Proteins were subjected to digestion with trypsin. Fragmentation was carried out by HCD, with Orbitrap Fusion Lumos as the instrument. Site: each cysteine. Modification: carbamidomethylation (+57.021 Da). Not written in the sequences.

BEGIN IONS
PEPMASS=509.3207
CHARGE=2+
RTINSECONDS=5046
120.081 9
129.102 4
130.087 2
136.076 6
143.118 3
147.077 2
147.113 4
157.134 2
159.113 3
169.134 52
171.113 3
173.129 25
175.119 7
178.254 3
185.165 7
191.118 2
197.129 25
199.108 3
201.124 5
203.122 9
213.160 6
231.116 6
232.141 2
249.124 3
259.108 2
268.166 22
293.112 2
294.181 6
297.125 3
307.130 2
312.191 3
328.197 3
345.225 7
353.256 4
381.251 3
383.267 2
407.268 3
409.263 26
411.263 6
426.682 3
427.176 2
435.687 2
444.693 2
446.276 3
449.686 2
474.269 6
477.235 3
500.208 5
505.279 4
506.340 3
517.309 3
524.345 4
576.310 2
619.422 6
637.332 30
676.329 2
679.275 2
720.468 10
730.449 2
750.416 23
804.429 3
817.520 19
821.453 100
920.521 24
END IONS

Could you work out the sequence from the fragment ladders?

With m/z 509.3207 and charge 2+, the precursor has a neutral mass of 1016.627 Da.

y ladder as read from the C-terminus, with water plus a proton (19.018) as the base:
y1 147.113: +128.095 = K
y2 294.181: +147.068 = F
y3 407.268: +113.087 = L/I
y4 506.340: +99.072 = V
y5 619.422: +113.082 = L/I
y6 720.468: +101.046 = T
y7 817.520: +97.052 = P
The gap from the last y ion to the whole peptide (MH+) is 200.11, which corresponds to perhaps L/I + S, or T + V (order unknown)

Reading, N- to C-terminus: <200.11>PTLVLFK (unresolved stretches are given as masses). I and L are not distinguished.

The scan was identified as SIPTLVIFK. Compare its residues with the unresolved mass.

Gap 200.11 -> SI (200.116)
Its calculated mass is 1016.627 Da, and the precursor gives 1016.627.

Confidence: 99%
Peak identities: y1 (147.113) | y2 (294.181) | y3 (407.268) | y4 (506.340) | y5 (619.422) | y6 (720.468) | y7 (817.520) | y7²⁺ (409.263) | b2 (201.124) | y1-H2O (129.102) | y1-NH3 (130.087) | a2 (173.129) | IPT internal (312.191) | PTLV internal (411.263) | PTLVI internal (524.345) | imm. F (120.081)